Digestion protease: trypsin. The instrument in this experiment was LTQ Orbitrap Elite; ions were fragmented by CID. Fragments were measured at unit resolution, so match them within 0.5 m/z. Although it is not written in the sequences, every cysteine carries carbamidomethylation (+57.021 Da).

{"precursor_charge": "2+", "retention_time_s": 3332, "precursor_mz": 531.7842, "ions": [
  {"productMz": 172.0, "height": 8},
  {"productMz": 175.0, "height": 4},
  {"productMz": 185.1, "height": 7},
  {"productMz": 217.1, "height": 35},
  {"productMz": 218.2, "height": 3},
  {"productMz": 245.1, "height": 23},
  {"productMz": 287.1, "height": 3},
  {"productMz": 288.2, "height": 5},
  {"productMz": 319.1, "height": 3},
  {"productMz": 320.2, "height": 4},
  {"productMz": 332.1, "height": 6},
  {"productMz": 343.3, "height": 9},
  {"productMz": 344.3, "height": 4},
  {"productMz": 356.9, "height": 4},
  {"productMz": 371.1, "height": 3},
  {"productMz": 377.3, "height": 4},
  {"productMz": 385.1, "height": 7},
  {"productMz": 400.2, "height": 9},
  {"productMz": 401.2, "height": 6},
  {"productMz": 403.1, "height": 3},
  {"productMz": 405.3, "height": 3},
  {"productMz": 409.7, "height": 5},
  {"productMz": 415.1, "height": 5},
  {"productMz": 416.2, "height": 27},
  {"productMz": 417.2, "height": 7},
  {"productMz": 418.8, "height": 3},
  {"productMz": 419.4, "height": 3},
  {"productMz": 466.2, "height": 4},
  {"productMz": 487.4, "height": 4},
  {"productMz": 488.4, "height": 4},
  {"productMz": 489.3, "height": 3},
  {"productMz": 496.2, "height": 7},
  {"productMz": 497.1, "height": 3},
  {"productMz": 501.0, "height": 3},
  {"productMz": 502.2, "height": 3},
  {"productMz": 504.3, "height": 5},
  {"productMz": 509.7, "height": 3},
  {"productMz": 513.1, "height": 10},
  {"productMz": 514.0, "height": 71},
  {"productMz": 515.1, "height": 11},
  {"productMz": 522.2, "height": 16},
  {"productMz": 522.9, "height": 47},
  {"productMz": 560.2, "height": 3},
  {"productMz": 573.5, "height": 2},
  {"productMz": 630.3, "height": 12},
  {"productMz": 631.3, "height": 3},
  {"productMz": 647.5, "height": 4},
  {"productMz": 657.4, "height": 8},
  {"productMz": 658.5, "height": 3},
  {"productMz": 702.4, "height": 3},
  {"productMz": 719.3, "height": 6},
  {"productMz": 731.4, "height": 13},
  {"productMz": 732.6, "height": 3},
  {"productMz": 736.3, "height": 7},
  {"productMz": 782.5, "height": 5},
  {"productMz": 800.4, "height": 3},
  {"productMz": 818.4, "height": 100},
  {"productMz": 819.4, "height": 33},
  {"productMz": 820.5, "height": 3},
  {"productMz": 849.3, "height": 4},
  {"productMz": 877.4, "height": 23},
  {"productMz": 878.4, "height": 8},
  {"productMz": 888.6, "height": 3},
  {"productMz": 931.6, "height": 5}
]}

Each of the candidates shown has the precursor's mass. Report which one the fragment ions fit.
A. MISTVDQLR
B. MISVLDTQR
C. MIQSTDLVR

Option: A; peptide: MISTVDQLR. Matched b and y ions stand at 13 for A, 9 for B and 8 for C.

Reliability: 0.99
Peak annotations: 175.0 [y1]; 217.1 [a2]; 245.1 [b2]; 288.2 [y2]; 332.1 [b3]; 415.1 [b4-H2O]; 416.2 [y3]; 417.2 [y3 13C]; 466.2 [y8++]; 513.1 [y4-H2O]; 522.9 [precursor-H2O++]; 630.3 [y5]; 631.3 [y5 13C]; 731.4 [y6]; 732.6 [y6 13C]; 800.4 [y7-H2O]; 818.4 [y7]; 819.4 [y7 13C]